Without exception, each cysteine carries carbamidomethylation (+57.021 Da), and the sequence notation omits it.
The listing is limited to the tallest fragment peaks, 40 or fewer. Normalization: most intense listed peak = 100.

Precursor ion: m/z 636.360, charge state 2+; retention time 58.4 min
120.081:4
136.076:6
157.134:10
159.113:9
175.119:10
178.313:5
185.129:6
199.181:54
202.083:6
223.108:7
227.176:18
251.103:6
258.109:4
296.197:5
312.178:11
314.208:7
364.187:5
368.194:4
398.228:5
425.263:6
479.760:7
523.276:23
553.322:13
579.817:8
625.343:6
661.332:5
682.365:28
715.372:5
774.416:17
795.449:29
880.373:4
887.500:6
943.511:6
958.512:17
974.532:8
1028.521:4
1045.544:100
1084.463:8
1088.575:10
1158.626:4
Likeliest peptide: LISYLEQIHR
How sure: 99%
Other contenders: none
Theoretical neutral mass: 1270.7034 Da; Backbone bonds with an ion: 9 of 9; Protein: Carboxypeptidase E (CPE, P16870); Protein positions: 365-374; Measured neutral mass: 1270.705 Da
Peak assignments: 136.076 imm Y; 175.119 y1; 199.181 a2; 223.108 SY-CO internal; 227.176 b2; 251.103 SY internal; 258.109 EQ internal; 296.197 b3-H2O; 312.178 y2; 314.208 b3; 364.187 ISY internal; 398.228 y6++; 425.263 y3; 479.760 y7++; 523.276 y8++; 553.322 y4; 579.817 y9++; 682.365 y5; 795.449 y6; 943.511 b8-NH3; 958.512 y7; 1028.521 y8-NH3; 1045.544 y8; 1158.626 y9

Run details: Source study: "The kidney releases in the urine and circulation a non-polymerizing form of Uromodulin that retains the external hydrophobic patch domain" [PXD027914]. This sample is of Homo sapiens origin. Sample details: method: Orbitrap Fusion Lumos, trypsin digest, EThcD. Digestion was done with trypsin. The fragmentation method was HCD.